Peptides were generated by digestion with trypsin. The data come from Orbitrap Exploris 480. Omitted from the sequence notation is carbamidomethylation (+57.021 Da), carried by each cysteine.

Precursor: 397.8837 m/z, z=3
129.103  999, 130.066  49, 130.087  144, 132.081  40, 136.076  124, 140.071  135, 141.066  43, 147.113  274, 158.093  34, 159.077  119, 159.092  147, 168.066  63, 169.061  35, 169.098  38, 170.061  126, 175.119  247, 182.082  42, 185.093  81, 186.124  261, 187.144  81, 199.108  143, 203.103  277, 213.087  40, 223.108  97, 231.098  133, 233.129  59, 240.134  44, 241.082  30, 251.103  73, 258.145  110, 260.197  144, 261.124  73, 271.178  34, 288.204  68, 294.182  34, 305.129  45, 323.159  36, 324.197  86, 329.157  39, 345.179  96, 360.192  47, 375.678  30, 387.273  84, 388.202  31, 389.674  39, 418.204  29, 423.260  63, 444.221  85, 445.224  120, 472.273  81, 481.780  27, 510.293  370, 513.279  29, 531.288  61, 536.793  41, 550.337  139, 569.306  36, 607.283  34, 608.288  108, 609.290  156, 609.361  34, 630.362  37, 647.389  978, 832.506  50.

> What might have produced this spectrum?
TEEGKPYVLR
Reliability: 99%

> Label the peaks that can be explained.
imm. Y (136.076), y1-NH3 (158.093), y1 (175.119), a2 (203.103), b2-H2O (213.087), b2 (231.098), y2-NH3 (271.178), y2 (288.204), y5++ (324.197), int PYV (360.192), y3 (387.273), y8-H2O++ (472.273), y9-H2O++ (536.793), y4 (550.337), y5-NH3 (630.362), y5 (647.389), y7 (832.506)

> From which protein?
Aspartate aminotransferase (CHLRE_09g387726v5, A8J129), residues 62 to 71.

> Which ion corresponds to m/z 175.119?
Assignment for m/z 175.119: y1, i.e. the last residue (R), charge 1+.